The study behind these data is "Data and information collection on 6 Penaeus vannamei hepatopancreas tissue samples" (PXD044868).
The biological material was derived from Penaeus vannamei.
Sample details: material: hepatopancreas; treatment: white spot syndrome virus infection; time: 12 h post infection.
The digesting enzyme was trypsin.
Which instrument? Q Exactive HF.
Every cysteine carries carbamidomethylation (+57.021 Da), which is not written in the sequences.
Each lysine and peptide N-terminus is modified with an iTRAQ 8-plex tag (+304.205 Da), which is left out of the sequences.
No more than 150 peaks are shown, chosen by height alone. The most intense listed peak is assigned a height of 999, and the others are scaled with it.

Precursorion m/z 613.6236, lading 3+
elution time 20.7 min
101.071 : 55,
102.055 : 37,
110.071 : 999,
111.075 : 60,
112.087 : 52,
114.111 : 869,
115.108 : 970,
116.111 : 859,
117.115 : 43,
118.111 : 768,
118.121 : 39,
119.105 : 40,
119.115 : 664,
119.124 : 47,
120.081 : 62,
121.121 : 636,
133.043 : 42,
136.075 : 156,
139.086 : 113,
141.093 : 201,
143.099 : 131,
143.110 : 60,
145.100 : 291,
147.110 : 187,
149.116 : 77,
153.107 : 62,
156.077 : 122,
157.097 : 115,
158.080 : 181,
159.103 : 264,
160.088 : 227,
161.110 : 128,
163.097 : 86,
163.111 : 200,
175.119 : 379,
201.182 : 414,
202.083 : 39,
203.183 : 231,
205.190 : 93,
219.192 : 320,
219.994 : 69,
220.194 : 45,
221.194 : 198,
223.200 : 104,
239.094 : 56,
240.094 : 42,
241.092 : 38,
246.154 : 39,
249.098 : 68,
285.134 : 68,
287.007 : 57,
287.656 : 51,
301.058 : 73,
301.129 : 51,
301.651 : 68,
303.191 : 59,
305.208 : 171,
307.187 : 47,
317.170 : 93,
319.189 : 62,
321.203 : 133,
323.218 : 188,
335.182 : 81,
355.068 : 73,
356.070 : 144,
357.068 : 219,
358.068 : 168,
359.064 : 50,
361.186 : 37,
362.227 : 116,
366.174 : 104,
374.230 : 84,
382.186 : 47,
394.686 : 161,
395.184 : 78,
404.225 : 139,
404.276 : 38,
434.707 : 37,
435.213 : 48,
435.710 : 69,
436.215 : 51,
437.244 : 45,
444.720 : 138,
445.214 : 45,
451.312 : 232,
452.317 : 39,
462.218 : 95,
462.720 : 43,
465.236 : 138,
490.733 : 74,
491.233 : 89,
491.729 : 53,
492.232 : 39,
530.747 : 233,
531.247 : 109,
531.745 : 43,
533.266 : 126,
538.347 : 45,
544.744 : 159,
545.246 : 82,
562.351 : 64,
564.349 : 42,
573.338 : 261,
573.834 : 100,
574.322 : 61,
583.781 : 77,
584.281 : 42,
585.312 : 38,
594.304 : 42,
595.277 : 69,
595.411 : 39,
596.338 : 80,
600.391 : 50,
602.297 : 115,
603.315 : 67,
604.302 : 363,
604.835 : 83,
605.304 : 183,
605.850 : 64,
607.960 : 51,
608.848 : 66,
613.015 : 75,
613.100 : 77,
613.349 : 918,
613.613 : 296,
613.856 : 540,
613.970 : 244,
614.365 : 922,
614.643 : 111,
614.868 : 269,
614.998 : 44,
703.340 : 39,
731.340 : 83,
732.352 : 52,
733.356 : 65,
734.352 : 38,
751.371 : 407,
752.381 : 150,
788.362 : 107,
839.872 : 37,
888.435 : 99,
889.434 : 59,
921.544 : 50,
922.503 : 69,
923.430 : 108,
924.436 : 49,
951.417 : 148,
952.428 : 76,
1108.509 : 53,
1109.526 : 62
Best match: CHEGYHFAEGTAR
Confidence in the match: secure, 99%
Runners-up: nothing close
Modified residues: only the fixed ones
Molecular formula: C72[13C]7H115N24[15N]O24S
Monoisotopic mass: 1837.8473 Da
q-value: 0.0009
Source protein: Uncharacterized protein (C7M84_019121, A0A3R7NP48)
Location: 524-536
Neutral mass: 1837.849 Da
Order taken from the database: G10-T11
Explained peaks:
* 175.12 = y1
* 246.15 = y2
* 404.23 = y4
* 533.27 = y5
* 604.30 = y6
* 751.37 = y7
* 888.44 = y8
* 444.72 = y8++
* 1108.51 = y10
* 465.24 = b1
* 602.30 = b2
* 301.65 = b2++
* 731.34 = b3
* 366.17 = b3++
* 788.36 = b4
* 394.69 = b4++
* 951.42 = b5
* 544.74 = b6++
* 733.36 = y7-H2O
* 435.71 = y8-H2O++
* 437.24 = a1
* 703.34 = a3
* 923.43 = a5
* 102.06 = E immonium
* 110.07 = H immonium
* 112.09 = R-NH3 immonium
* 133.04 = C(cam) immonium
* 136.08 = Y immonium
* 305.21 = tag ion
* 114.11 = reporter
* 115.11 = reporter
* 116.11 = reporter
* 117.12 = reporter
* 118.11 = reporter
* 118.12 = reporter
* 119.11 = reporter
* 119.12 = reporter
* 121.12 = reporter
* 111.08 = H immonium M+1
* 395.18 = b4++ M+1
* 436.22 = y8-H2O++ M+1
* 545.25 = b6++ M+1
* 605.30 = y6 M+1
* 752.38 = y7 M+1
* 889.43 = y8 M+1
* 924.44 = a5 M+1
* 952.43 = b5 M+1